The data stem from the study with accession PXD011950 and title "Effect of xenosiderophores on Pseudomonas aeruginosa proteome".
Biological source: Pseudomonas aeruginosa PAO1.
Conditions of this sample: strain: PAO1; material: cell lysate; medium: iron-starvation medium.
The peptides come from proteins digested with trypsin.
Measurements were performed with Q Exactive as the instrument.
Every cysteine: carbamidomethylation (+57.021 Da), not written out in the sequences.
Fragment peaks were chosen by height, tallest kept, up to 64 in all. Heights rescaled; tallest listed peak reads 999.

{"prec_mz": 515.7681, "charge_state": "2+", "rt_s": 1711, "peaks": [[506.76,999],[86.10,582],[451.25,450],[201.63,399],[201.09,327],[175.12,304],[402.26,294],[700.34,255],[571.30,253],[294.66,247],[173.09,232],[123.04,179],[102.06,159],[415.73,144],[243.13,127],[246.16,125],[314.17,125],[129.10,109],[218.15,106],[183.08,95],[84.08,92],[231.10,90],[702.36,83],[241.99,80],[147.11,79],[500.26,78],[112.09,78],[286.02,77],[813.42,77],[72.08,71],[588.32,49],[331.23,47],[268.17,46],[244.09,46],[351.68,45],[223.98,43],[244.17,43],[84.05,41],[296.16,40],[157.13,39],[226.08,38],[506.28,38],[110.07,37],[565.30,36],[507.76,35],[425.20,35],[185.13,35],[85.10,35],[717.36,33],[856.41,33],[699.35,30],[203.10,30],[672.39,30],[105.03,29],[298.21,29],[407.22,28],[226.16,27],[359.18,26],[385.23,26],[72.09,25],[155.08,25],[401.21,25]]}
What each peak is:
m/z 175.12: y1
m/z 246.16: y2
m/z 402.26: y3
m/z 588.32: y5
m/z 294.66: y5^2+
m/z 717.36: y6
m/z 359.18: y6^2+
m/z 415.73: y7^2+
m/z 451.25: y8^2+
m/z 201.09: b2
m/z 314.17: b3
m/z 856.41: b8
m/z 385.23: y3-NH3
m/z 500.26: y4-NH3
m/z 571.30: y5-NH3
m/z 699.35: y6-H2O
m/z 700.34: y6-NH3
m/z 813.42: y7-NH3
m/z 407.22: y7-NH3^2+
m/z 183.08: b2-H2O
m/z 296.16: b3-H2O
m/z 425.20: b4-H2O
m/z 102.06: a1
m/z 173.09: a2
m/z 506.76: parent-H2O^2+
m/z 157.13: int. AL-CO
m/z 185.13: int. AL
m/z 243.13: int. LE
m/z 84.05: immonium E-H2O
m/z 86.10: immonium L/I
m/z 112.09: immonium R-NH3
Peptide: EALEADRAR (confidence 0.99)
Chemical formula: C41H71N15O16
Theoretical neutral mass: 1029.5203 Da
Precursor error: +1.3 ppm
Backbone bonds with an ion: 7 of 8
Organism: Pseudomonas aeruginosa
Measured neutral mass: 1029.522 Da
Order not shown by the fragments: A5-D6